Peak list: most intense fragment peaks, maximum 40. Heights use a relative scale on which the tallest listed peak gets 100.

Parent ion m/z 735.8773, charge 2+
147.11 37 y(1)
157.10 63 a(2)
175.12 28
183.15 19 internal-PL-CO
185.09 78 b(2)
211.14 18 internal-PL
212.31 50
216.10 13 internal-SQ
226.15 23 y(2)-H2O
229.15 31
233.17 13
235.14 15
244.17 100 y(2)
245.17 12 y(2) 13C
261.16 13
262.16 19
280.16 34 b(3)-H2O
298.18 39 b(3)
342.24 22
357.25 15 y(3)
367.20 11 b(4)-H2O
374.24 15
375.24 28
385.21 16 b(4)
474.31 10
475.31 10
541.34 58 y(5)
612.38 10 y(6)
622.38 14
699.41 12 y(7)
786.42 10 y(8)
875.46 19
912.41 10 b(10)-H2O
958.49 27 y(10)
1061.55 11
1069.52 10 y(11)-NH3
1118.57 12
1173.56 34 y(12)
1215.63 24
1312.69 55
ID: SPLSQGDSSAPSLPK
Estimated confidence: near certain, 99%
Calculated mass: 1469.7362 Da
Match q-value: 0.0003
From protein: CREB-binding protein (CREBBP, Q92793)
Taxon: Homo sapiens
Neutral mass: 1469.740 Da

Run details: Material from Homo sapiens was analysed. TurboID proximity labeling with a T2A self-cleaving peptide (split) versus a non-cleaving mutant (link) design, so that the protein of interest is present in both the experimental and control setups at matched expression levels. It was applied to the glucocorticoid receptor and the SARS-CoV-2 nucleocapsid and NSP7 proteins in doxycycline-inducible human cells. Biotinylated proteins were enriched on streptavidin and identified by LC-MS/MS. The sample: material: cells; extract: streptavidin pull-down of biotinylated proteins. Protein cleavage by trypsin. Acquisition instrument: Q Exactive HF. Note that fragments of known charge are reported as if singly charged.